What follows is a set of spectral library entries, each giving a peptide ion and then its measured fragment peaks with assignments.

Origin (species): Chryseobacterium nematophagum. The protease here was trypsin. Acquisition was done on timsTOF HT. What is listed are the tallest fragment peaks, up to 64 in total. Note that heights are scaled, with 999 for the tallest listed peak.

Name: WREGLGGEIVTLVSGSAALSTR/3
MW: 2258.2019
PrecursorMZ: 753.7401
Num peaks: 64
363.197 90 y3
476.282 141 y4
499.760 86 b9 2+
535.291 84
535.786 80
539.357 105
547.312 86
547.320 254 y5
550.289 75
569.264 71
582.327 128
597.815 97
599.813 378 b11 2+
600.314 429 b11 2+ isotope
618.358 266 y6
642.357 70
642.863 198
643.335 91
647.354 245 b12-H2O 2+
647.854 260 b12-NH3 2+
656.358 199 b12 2+
656.371 84
656.860 277 b12 2+ isotope
740.394 121 b14-H2O 2+
742.377 87
749.352 95
750.411 161
750.609 72
751.871 91
762.411 739 y8
779.882 103
812.418 93 b16-H2O 2+
815.446 84
817.398 117
831.441 86 y9-H2O
833.383 80
847.939 76 b17-H2O 2+
849.447 987 y9
885.423 181 b8
893.475 113
909.423 213
948.512 633 y10
970.501 148
998.505 125 b9
1017.995 72
1061.599 186 y11
1097.573 256 b10
1162.659 92 y12
1180.610 524 b11-H2O
1198.621 138 b11
1311.717 81 b12
1330.671 76
1383.760 118
1399.739 82
1409.754 519
1409.771 999
1525.843 116
1705.777 114
1821.854 174
2228.021 108
2239.191 137
2241.217 185
2245.198 180
2263.066 362
Chance of being right: 99%

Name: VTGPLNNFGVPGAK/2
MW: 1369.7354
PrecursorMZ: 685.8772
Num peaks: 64
267.105 28
362.185 27
372.223 213 y4
372.233 33
380.193 60
381.179 62
489.237 29
528.310 63 y6
548.267 26
577.307 68 y12-NH3 2+
592.809 95
593.308 117
594.254 26
616.299 24
628.820 56
629.312 26
636.341 104 y13 2+
637.319 38
654.327 32
675.391 47 y7
676.872 33 prec-H2O 2+
679.333 31
679.345 30 b7-NH3
691.364 33
707.332 25
707.343 41
753.393 25
762.373 31
789.428 115 y8
799.404 36
826.416 30 b8-NH3
832.394 24
844.402 31
846.453 27
891.441 119
903.470 100 y9
914.449 30
934.467 32
935.448 84
958.475 25
990.503 86
990.519 49
1016.560 28 y10
1043.526 32
1054.493 29
1071.508 343
1073.557 26
1096.584 33 b11
1103.591 45
1104.597 50
1113.606 203 y11
1124.544 33
1170.629 250 y12
1238.630 47
1254.646 72 y13-NH3
1271.675 37 y13
1324.659 108
1333.661 39
1341.696 71
1342.677 57
1351.683 153
1369.612 62
1369.680 999
1370.591 33
Chance of being right: 99%